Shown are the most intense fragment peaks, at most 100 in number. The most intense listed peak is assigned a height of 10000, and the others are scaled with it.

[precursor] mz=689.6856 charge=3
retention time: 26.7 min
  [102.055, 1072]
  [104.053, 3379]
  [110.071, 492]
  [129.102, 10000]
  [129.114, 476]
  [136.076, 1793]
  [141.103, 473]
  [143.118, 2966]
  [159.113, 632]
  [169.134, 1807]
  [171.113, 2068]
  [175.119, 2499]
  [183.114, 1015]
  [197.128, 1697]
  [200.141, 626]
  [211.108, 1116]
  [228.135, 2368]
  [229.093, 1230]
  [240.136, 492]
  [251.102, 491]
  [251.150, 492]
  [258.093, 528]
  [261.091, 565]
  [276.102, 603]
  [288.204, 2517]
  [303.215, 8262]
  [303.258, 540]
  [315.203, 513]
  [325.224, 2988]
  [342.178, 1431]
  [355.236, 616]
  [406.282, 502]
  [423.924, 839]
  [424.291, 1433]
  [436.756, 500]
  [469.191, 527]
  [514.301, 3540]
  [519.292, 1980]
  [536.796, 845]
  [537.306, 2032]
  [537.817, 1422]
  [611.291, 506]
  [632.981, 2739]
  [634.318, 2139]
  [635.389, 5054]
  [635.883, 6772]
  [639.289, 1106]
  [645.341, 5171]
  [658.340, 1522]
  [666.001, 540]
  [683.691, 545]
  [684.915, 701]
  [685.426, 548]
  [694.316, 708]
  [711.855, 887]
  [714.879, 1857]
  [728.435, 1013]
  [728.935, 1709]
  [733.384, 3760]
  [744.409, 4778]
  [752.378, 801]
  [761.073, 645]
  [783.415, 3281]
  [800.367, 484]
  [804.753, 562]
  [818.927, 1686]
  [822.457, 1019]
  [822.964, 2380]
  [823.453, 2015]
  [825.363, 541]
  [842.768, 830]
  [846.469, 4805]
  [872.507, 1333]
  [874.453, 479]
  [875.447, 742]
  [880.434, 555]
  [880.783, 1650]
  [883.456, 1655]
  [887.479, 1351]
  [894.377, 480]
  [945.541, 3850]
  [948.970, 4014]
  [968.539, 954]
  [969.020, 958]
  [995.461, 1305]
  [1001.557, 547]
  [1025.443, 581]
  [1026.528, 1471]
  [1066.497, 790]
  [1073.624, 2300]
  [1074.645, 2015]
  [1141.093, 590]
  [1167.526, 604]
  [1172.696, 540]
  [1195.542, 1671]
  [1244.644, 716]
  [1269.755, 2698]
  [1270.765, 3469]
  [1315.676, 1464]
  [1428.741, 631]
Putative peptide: AVMEAHLAGDAEKVMPEIR - very strong
Chemical formula: C88H147N25O28S2
Monoisotopic mass: 2066.0289 Da
Error: +2.9 ppm
Explained intensity: 36%
Backbone bonds with an ion: 17 of 18
Protein: 5,10-methenyltetrahydromethanopterin hydrogenase (hmd, Q6M0Z1)
Organism: Methanococcus maripaludis
Residues the ladder does not order: P16-E17
Ions assigned: 102.055 = immonium E, 104.053 = immonium M, 110.071 = immonium H, 129.114 = immonium R, 143.118 = a2, 171.113 = b2, 175.119 = y1, 288.204 = y2, 436.756 = y7^2, 469.191 = MEAH internal, 514.301 = y4, 536.796 = y9^2, 632.981 = y17^3, 639.289 = b6, 645.341 = y5, 658.340 = y12^2, 666.001 = y18^3, 683.691 = precursor-18^3, 711.855 = b14^2, 714.879 = y13^2, 744.409 = y6, 752.378 = b7, 783.415 = y14^2, 818.927 = y15^2, 872.507 = y7, 874.453 = y16-18^2, 880.434 = b9, 883.456 = y16^2, 948.970 = y17^2, 995.461 = b10, 1001.557 = y8, 1066.497 = b11, 1195.542 = b12, 1244.644 = y11, 1315.676 = y12, 1428.741 = y13
Further peaks fit a co-eluting peptide: INNMTKDYEGMSVPVKVIVDTDKR (4+, m/z 688.86): 228.135 = b2, 303.215 = y2, 342.178 = b3, 519.292 = y4, 634.318 = y5, 733.384 = y6, 846.469 = y7, 945.541 = y8, 1172.696 = y10, 1269.755 = y11

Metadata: Organisms in this study: Nitratidesulfovibrio vulgaris str. Hildenborough and Methanococcus maripaludis S2. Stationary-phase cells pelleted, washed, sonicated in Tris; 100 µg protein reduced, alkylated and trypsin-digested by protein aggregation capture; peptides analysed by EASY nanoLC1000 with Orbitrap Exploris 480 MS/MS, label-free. Sample conditions: treatment: monoculture; material: whole cells; medium: CCMA medium, anaerobic, 37 °C; time: stationary phase. The digestion used trypsin. Note that the data were acquired on Orbitrap Exploris 480 with HCD fragmentation.